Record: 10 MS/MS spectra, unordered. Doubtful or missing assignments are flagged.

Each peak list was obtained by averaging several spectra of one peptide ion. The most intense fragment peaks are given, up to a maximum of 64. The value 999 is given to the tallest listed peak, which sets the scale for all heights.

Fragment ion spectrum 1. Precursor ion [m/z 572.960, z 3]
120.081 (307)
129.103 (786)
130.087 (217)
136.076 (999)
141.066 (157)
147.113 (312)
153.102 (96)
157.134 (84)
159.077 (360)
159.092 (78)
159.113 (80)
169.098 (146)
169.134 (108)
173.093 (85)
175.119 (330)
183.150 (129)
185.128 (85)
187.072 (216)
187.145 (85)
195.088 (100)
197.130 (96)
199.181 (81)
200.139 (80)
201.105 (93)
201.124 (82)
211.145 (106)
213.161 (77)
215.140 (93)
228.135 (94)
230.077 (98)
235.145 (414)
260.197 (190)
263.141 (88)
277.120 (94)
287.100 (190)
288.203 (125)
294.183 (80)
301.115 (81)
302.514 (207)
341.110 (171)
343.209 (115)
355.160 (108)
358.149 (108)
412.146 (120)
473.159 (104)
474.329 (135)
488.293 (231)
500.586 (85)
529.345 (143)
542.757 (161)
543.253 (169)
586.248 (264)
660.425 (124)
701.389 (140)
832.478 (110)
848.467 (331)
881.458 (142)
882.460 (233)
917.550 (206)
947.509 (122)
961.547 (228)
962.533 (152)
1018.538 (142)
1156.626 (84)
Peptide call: DANGN[+0.9840]LLADGDSVTIIK
Confidence: 55%
Other contenders: DAN[+0.9840]GNLLADGDSVTIIK (prob. 45%)
From protein: Protein YjdM (yjdM, P0AFJ1)
Protein positions: 46-62
Peak identities under the best match:
  129.103 y1-H2O
  130.087 y1-NH3
  147.113 y1
  159.077 a2
  187.072 b2
  187.145 y3(2+)
  260.197 y2
  287.100 int. NGN[+0.9840]
  301.115 b3
  341.110 b4-NH3
  473.159 b5
  474.329 y4
  586.248 b6
  660.425 y6
  832.478 y8
  947.509 y9
  1018.538 y10

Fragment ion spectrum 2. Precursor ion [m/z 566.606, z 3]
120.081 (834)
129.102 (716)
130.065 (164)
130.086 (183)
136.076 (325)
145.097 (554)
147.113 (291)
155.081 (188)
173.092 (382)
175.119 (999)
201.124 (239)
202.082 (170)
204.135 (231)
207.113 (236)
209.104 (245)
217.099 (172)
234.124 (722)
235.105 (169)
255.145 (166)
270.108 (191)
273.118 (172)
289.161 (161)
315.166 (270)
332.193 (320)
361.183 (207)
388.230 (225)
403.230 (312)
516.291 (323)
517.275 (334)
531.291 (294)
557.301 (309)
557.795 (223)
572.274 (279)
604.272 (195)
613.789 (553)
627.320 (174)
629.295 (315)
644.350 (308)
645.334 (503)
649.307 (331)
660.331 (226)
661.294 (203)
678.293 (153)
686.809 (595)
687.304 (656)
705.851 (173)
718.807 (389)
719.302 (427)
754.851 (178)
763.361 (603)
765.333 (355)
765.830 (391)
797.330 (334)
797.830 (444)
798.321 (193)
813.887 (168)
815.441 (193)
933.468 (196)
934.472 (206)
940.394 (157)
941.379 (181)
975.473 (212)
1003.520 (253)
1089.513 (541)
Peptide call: ATDIAHNC[+57.0215]GLQQVN[+0.9840]R
Confidence: 60%
Other contenders: ATDIAHN[+0.9840]C[+57.0215]GLQQVNR (prob. 20%); ATDIAHNC[+57.0215]GLQ[+0.9840]QVNR (prob. 10%); ATDIAHNC[+57.0215]GLQQ[+0.9840]VNR (prob. 5%)
From protein: Phosphoribosylformylglycinamidine synthase (purL, P15254)
Protein positions: 91-105
Peak identities under the best match:
  145.097 a2
  155.081 b2-H2O
  173.092 b2
  175.119 y1
  270.108 b3-H2O
  273.118 y2-NH3
  517.275 y4
  613.789 y10(2+)
  645.334 y5
  649.307 y11(2+)
  705.851 y12(2+)
  754.851 y13-NH3(2+)
  763.361 y13(2+)
  813.887 y14(2+)
  815.441 y7
  940.394 b9
  975.473 y8
  1089.513 y9

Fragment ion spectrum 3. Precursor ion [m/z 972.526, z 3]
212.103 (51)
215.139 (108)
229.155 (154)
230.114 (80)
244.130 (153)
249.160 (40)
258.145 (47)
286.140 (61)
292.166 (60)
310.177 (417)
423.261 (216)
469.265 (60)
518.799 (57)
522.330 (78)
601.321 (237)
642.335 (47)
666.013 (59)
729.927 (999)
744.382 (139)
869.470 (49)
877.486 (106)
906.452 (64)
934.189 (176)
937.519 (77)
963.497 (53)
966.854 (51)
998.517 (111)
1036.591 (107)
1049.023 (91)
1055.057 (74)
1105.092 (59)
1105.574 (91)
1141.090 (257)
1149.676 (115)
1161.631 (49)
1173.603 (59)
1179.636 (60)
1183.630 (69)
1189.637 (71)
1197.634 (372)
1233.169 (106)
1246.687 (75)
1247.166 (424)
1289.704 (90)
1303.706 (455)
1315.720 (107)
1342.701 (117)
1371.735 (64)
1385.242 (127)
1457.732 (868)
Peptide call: DGIPAVVERLEYDPNRSANIALVLYK
Confidence: 90%
Monoisotopic mass: 2914.5553 Da
From protein: Large ribosomal subunit protein uL2 (rplB, P60422)
Protein positions: 72-97
Peak identities:
  212.103 int. PN
  258.145 a3
  286.140 b3
  292.166 y2-H2O
  310.177 y2
  423.261 y3
  469.265 b9(2+)
  522.330 y4
  729.927 y13(2+)
  877.486 y23(3+)
  934.189 y25(3+)
  937.519 b9
  966.854 p-NH3(3+)
  1049.023 b19(2+)
  1105.574 b20(2+)
  1141.090 b21(2+)
  1161.631 b11-H2O
  1179.636 b11
  1197.634 b22(2+)
  1247.166 b23(2+)
  1303.706 b24(2+)
  1315.720 y23(2+)
  1342.701 b12
  1385.242 b25(2+)
  1457.732 b13

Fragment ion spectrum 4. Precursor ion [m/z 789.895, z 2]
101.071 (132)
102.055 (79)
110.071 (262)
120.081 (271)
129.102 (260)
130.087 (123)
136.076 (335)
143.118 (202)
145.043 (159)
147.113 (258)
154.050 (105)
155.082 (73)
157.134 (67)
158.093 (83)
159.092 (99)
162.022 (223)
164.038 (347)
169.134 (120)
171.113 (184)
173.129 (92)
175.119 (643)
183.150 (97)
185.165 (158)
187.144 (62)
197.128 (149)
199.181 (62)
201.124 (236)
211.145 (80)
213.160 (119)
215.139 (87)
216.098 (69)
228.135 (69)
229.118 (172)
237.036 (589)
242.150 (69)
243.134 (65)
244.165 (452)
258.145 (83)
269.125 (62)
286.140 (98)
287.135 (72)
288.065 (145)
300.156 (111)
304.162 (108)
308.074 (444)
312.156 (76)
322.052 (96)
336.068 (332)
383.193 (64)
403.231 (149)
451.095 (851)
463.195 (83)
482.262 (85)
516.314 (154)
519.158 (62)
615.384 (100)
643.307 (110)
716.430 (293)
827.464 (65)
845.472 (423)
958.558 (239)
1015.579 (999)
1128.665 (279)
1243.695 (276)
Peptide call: [+104.0262]-C[+57.0215]ADLGLETVIVER
Confidence: 99%
Monoisotopic mass: 1577.7759 Da
From protein: Dihydrolipoyl dehydrogenase (lpdA, P0A9P0)
Protein positions: 25-37
Peak identities:
  102.055 Imm-E
  158.093 y1-NH3
  175.119 y1
  286.140 int. DLG
  287.135 y2-NH3
  300.156 int. ADL
  304.162 y2
  403.231 y3
  516.314 y4
  615.384 y5
  716.430 y6
  827.464 y7-H2O
  845.472 y7
  958.558 y8
  1015.579 y9
  1128.665 y10
  1243.695 y11

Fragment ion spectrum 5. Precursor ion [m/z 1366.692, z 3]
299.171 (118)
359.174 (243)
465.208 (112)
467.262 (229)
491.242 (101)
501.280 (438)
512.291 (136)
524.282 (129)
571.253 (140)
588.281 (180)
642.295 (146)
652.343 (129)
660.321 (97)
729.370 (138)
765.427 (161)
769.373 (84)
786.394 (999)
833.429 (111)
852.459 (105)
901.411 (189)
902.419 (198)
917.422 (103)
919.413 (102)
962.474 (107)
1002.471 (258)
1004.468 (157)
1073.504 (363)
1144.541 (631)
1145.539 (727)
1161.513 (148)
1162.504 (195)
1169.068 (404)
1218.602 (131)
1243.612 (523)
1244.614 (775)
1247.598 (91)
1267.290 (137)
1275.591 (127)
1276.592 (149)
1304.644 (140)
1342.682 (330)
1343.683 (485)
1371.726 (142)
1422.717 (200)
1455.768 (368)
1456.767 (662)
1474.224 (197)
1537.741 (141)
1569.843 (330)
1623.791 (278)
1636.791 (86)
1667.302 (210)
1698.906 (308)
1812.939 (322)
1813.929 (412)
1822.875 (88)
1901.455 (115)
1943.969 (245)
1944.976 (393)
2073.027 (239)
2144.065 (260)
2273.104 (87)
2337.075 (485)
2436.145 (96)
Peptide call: AVQPGAQISPTTPLMAVVPATNMWVDANFKETQIANMR
Confidence: 90%
Monoisotopic mass: 4097.0537 Da
From protein: Multidrug export protein EmrA (emrA, P27303)
Protein positions: 230-267
Peak identities:
  299.171 b3
  467.262 int. PGAQI
  491.242 y4
  512.291 int. PLMAV
  524.282 b6
  652.343 b7
  765.427 b8
  769.373 y13(2+)
  833.429 y7
  852.459 b9
  962.474 y8
  1169.068 y20(2+)
  1218.602 y21(2+)
  1267.290 y35(3+)
  1422.717 y12
  1474.224 y26(2+)
  1537.741 y13
  1623.791 y29(2+)
  1636.791 y14
  1667.302 y30(2+)
  1822.875 y15
  2337.075 y20
  2436.145 y21

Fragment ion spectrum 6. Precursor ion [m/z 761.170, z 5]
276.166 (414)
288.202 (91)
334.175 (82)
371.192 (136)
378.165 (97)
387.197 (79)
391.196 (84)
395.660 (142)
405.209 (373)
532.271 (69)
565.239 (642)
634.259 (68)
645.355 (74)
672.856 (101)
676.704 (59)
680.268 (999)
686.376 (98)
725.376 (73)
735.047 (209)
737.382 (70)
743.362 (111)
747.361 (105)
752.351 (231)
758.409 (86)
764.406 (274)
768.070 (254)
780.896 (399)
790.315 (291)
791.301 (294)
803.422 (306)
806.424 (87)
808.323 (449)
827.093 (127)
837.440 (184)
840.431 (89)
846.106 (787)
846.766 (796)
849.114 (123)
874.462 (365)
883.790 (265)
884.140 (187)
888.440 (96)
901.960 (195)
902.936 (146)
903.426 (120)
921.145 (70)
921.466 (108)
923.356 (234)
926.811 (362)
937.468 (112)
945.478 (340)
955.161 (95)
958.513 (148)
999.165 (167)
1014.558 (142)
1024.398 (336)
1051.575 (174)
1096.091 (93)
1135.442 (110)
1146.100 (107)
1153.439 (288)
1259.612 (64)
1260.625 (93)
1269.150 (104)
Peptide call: AYVGVDPVKEPIPVRPTAHYTMGGIETDQN[+0.9840]C[+57.0215]ETR
Confidence: 90%
Monoisotopic mass: 3800.8138 Da
From protein: Fumarate reductase flavoprotein subunit (frdA, P00363)
Protein positions: 338-371
Peak identities:
  276.166 y2
  334.175 b3
  371.192 int. VGVD
  387.197 y3-H2O
  391.196 b4
  395.660 y6-H2O(2+)
  405.209 y3
  565.239 y4
  680.268 y5
  764.406 b21(3+)
  790.315 y6-H2O
  791.301 y6-NH3
  808.323 y6
  827.093 b23(3+)
  846.106 b24(3+)
  883.790 b25(3+)
  923.356 y7
  926.811 b26(3+)
  1024.398 y8
  1135.442 y9-H2O
  1146.100 b21(2+)
  1153.439 y9

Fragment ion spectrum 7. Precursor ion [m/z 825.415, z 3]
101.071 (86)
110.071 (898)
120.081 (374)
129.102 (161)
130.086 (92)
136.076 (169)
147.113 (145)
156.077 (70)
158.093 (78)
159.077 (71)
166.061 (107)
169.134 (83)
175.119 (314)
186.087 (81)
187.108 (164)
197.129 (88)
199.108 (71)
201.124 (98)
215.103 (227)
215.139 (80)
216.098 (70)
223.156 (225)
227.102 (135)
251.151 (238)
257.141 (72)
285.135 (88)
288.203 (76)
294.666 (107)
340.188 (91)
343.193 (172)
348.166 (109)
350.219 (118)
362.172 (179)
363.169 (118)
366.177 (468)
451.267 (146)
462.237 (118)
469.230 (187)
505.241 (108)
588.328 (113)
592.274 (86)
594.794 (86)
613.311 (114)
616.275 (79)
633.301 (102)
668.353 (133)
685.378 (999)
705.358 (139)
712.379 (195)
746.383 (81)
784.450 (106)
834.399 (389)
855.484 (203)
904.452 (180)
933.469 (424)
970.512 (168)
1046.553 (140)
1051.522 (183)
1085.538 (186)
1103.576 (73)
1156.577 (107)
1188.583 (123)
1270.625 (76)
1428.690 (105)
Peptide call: DLHPELEVIGTNADDAVPHYLR
Confidence: 99%
Monoisotopic mass: 2473.2238 Da
From protein: Pyridoxal phosphate phosphatase YigL (yigL, P27848)
Protein positions: 240-261
Peak identities:
  110.071 Imm-H
  136.076 Imm-Y
  158.093 y1-NH3
  159.077 int. GT
  169.134 int. VP-CO
  175.119 y1
  186.087 int. NA
  197.129 int. VP
  199.108 int. PE-CO
  201.124 a2
  216.098 int. TN
  223.156 int. LH-CO
  227.102 int. PE
  251.151 int. LH
  288.203 y2
  294.666 y4(2+)
  340.188 int. PEL
  343.193 y5(2+)
  348.166 b3-H2O
  366.177 b3
  451.267 y3
  469.230 int. PELE
  588.328 y4
  592.274 b5
  668.353 y5-NH3
  685.378 y5
  705.358 b6
  784.450 y6
  834.399 b7
  855.484 y7
  933.469 b8
  970.512 y8
  1046.553 b9
  1085.538 y9
  1103.576 b10
  1156.577 y10
  1270.625 y11
  1428.690 y13

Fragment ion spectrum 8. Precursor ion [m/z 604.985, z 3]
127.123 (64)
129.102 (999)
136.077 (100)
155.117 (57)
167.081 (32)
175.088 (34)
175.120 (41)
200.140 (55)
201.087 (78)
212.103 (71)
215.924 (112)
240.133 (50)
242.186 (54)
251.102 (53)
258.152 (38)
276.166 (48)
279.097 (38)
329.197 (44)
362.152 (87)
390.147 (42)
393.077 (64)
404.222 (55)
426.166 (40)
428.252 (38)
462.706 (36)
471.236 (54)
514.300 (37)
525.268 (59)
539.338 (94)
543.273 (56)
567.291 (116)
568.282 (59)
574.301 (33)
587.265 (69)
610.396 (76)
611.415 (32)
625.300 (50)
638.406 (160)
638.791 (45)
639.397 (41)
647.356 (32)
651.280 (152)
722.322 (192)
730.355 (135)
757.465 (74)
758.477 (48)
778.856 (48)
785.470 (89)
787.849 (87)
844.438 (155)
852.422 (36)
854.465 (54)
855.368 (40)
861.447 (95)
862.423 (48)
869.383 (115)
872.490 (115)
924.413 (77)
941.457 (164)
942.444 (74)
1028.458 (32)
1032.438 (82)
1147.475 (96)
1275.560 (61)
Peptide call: ATRPLVFSPNYYQTR
Confidence: 99%
Monoisotopic mass: 1811.9319 Da
From protein: Chain length determinant protein (wzzB, P76372)
Protein positions: 245-259
Peak identities:
  136.077 Imm-Y
  175.120 y1
  258.152 y2-H2O
  276.166 y2
  329.197 b3
  404.222 y3
  428.252 b8-NH3(2+)
  462.706 y7-NH3(2+)
  471.236 y7(2+)
  539.338 b5
  567.291 y4
  638.406 b6
  730.355 y5
  757.465 a7
  758.477 a7 isotope
  785.470 b7
  854.465 b8-H2O
  862.423 y14-H2O(2+)
  872.490 b8
  924.413 y7-NH3
  941.457 y7
  1028.458 y8

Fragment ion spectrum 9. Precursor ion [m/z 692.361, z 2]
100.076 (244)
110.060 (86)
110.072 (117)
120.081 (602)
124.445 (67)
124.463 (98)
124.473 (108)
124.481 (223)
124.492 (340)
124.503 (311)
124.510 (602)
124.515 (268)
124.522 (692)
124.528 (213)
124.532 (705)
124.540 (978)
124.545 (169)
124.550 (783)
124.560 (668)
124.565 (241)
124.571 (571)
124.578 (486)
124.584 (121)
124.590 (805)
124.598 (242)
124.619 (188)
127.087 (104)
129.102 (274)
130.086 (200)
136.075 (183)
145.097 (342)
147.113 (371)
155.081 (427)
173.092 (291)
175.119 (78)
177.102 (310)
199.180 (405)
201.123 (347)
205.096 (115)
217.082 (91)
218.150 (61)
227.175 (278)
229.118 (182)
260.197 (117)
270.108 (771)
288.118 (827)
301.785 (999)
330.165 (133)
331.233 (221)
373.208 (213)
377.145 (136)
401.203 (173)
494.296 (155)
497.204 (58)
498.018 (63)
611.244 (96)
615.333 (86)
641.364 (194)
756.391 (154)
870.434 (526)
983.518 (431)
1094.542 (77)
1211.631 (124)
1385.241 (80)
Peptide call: ATDLLNDFYAIK
Confidence: 99%
Monoisotopic mass: 1382.7082 Da
From protein: Uncharacterized HTH-type transcriptional regulator YahB (yahB, P77700)
Protein positions: 72-83
Peak identities:
  120.081 Imm-F
  129.102 y1-H2O
  130.086 y1-NH3
  136.075 Imm-Y
  145.097 a2
  147.113 y1
  155.081 b2-H2O
  173.092 b2
  260.197 y2
  270.108 b3-H2O
  288.118 b3
  330.165 int. TDL
  331.233 y3
  373.208 a4
  377.145 int. NDF
  401.203 b4
  494.296 y4
  497.204 int. DFYA
  641.364 y5
  756.391 y6
  870.434 y7
  983.518 y8
  1211.631 y10

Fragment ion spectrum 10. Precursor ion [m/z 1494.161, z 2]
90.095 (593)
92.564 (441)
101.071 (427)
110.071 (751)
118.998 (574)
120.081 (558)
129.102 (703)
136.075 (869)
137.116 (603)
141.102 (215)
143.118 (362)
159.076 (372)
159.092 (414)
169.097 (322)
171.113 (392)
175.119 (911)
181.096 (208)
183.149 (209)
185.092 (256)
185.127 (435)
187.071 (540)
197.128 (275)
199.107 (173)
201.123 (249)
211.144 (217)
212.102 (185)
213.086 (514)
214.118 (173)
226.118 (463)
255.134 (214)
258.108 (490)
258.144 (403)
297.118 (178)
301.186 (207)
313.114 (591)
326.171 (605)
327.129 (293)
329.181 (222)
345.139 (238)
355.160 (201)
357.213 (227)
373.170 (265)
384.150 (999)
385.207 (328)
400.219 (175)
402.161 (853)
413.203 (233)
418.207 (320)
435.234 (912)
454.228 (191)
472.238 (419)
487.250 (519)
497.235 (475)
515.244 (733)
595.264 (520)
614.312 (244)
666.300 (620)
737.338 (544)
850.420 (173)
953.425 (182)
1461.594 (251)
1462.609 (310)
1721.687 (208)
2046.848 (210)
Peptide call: DAASGIVDVNPDLC[+57.0215]VGC[+57.0215]QYCIAAC[+57.0215]PYR
Confidence: 99%
Monoisotopic mass: 2986.3082 Da
From protein: Protein NrfC (nrfC, P0AAK7)
Protein positions: 112-138
Peak identities:
  101.071 Imm-Q
  136.075 Imm-Y
  143.118 int. GI-CO
  159.076 a2
  171.113 int. GI
  175.119 y1
  185.092 int. PD-CO
  185.127 int. IA
  187.071 b2
  212.102 int. NP
  213.086 int. PD
  214.118 int. VN
  258.108 b3
  258.144 int. SGI
  326.171 int. PDL
  327.129 b4-H2O
  329.181 int. ASGI
  345.139 b4
  357.213 int. SGIV
  384.150 b5-H2O
  385.207 int. GIVD
  402.161 b5
  418.207 y3-NH3
  435.234 y3
  487.250 a6
  497.235 b6-H2O
  515.244 b6
  595.264 y4
  614.312 b7
  666.300 y5
  737.338 y6
  850.420 y7
  953.425 y8
  1461.594 y12
  1462.609 y12 isotope

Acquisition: The material is from Escherichia coli. The fragmentation method was HCD.